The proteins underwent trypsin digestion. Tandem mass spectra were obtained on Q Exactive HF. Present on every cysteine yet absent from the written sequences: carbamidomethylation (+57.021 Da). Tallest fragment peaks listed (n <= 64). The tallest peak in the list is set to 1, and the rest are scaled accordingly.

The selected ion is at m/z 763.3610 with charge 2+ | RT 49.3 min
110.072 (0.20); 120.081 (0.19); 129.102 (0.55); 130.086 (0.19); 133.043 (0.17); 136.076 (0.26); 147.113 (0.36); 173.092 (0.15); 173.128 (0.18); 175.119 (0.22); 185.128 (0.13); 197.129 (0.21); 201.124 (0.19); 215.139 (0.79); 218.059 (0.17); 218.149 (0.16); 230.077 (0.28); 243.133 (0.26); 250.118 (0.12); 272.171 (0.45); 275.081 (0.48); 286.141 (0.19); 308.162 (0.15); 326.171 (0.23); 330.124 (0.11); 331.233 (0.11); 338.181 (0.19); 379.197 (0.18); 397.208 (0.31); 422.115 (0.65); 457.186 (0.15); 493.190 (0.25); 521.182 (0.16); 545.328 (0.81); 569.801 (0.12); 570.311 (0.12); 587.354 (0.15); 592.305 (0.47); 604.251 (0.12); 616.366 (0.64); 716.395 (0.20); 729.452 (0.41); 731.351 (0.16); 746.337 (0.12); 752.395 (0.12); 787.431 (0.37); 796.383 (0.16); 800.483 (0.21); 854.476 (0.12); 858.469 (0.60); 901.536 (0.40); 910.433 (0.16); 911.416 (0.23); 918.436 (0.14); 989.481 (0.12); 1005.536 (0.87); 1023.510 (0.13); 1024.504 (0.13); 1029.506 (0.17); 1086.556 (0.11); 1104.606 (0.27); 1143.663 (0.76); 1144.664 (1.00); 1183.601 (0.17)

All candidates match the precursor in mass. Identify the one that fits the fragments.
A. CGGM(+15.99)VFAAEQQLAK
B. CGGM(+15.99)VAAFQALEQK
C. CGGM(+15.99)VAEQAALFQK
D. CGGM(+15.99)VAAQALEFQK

It's A: CGGM(+15.99)VFAAEQQLAK. b and y ions that find a matching peak: 13 for A, 8 for B, 7 for C and 7 for D.

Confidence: 99%
Fragment matches: 147.113: y1, 218.149: y2, 331.233: y3, 587.354: y5, 716.395: y6, 787.431: y7, 858.469: y8, 1005.536: y9, 1104.606: y10, 218.059: b2, 275.081: b3, 422.115: b4, 521.182: b5, 129.102: y1-H2O, 130.086: y1-NH3, 201.124: y2-NH3, 457.186: b5-CH4SO, 604.251: b6-CH4SO, 133.043: a1, 493.190: a5, 120.081: imm(F)